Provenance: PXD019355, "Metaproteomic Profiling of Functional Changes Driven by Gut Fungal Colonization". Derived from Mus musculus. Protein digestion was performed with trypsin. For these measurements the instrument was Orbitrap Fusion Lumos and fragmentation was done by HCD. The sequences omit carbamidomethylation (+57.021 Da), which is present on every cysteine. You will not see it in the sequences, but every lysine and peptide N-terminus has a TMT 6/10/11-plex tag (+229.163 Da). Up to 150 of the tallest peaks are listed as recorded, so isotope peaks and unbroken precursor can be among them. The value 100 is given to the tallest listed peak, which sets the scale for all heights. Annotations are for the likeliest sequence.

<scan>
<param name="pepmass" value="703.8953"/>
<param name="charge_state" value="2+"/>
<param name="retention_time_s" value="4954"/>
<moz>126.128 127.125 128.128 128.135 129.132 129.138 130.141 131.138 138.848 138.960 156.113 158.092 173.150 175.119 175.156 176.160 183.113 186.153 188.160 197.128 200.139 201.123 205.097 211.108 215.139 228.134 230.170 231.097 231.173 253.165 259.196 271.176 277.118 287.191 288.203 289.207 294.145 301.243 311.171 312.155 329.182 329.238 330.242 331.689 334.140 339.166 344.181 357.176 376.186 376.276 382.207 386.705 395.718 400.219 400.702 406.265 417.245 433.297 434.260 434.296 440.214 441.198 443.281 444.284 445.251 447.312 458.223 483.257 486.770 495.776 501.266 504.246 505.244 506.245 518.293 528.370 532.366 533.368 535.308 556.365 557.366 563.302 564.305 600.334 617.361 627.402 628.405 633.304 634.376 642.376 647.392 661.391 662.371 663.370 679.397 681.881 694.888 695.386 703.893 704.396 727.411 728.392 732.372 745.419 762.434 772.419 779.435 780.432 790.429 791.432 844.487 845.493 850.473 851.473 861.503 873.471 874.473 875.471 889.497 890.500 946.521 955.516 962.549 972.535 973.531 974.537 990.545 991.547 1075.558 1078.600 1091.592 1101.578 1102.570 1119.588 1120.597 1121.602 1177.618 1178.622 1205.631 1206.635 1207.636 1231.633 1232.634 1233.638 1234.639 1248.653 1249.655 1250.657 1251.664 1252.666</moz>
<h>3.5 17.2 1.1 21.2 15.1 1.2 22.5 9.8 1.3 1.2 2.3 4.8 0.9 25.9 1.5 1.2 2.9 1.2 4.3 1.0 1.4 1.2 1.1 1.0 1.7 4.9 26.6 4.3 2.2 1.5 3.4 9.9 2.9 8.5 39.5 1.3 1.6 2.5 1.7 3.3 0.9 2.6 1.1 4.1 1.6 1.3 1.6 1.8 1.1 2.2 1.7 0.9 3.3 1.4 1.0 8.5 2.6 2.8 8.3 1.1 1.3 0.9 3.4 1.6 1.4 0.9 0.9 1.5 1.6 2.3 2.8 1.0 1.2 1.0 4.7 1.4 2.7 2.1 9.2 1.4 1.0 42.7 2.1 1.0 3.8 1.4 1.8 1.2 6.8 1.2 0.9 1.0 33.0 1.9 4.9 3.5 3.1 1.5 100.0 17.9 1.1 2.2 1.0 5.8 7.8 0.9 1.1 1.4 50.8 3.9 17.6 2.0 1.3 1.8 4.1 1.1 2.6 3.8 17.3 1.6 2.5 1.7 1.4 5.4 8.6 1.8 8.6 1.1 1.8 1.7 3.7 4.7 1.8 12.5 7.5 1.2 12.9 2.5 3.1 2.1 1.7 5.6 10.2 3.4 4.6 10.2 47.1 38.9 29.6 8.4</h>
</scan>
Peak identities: [(175.119, "y(1)"), (288.203, "y(2)"), (417.245, "y(3)"), (518.293, "y(4)"), (617.361, "y(5)"), (745.419, "y(6)"), (844.487, "y(7)"), (973.531, "y(8)"), (287.191, "b(1)"), (434.260, "b(2)"), (563.302, "b(3)"), (662.371, "b(4)"), (790.429, "b(5)"), (889.497, "b(6)"), (990.545, "b(7)"), (1119.588, "b(8)"), (158.092, "y(1)-NH3"), (271.176, "y(2)-NH3"), (400.219, "y(3)-NH3"), (501.266, "y(4)-NH3"), (600.334, "y(5)-NH3"), (727.411, "y(6)-H2O"), (728.392, "y(6)-NH3"), (955.516, "y(8)-H2O"), (772.419, "b(5)-H2O"), (972.535, "b(7)-H2O"), (1101.578, "b(8)-H2O"), (259.196, "a(1)"), (406.265, "a(2)"), (535.308, "a(3)"), (634.376, "a(4)"), (762.434, "a(5)"), (861.503, "a(6)"), (1091.592, "a(8)"), (694.888, "p-H2O^2"), (703.893, "p^2"), (183.113, "internal VT-H2O"), (200.139, "internal VQ-CO"), (201.123, "internal VT"), (228.134, "internal VQ"), (231.097, "internal TE"), (277.118, "internal FE"), (311.171, "internal QVT-H2O"), (329.182, "internal QVT"), (339.166, "internal EVQ-H2O"), (344.181, "internal TEL"), (357.176, "internal EVQ"), (376.186, "internal FEV"), (458.223, "internal QVTE"), (504.246, "internal FEVQ"), (230.170, "cleaved tag"), (126.128, "reporter ion"), (127.125, "reporter ion"), (128.128, "reporter ion"), (128.135, "reporter ion"), (129.132, "reporter ion"), (129.138, "reporter ion"), (130.141, "reporter ion"), (131.138, "reporter ion"), (231.173, "cleaved tag 13C"), (289.207, "y(2) 13C"), (564.305, "b(3) 13C"), (663.370, "b(4) 13C"), (695.386, "p-H2O^2 13C"), (704.396, "p^2 13C"), (791.432, "b(5) 13C"), (845.493, "y(7) 13C"), (890.500, "b(6) 13C"), (974.537, "y(8) 13C"), (991.547, "b(7) 13C"), (1120.597, "b(8) 13C"), (1121.602, "b(8) 13C2")]
Best match: GFEVQVTELR
Reliability: 99%
PTMs: only the fixed ones; Error: -0.5 ppm; Intensity explained: 69%; Bonds covered: 9 of 9; Protein: Keratin, type I cytoskeletal 20 (Krt20, Q9D312); Protein positions: 288-297; Precursor neutral mass: 1405.776 Da
Further peaks fit a co-eluting peptide: VNLAMDVGK [z=2] - y(1) 376.276, y(2) 433.297, b(2) 443.281, y(3) 532.366, b(3) 556.365, b(4) 627.402, y(4) 647.392, b(6) 873.471, y(7) 962.549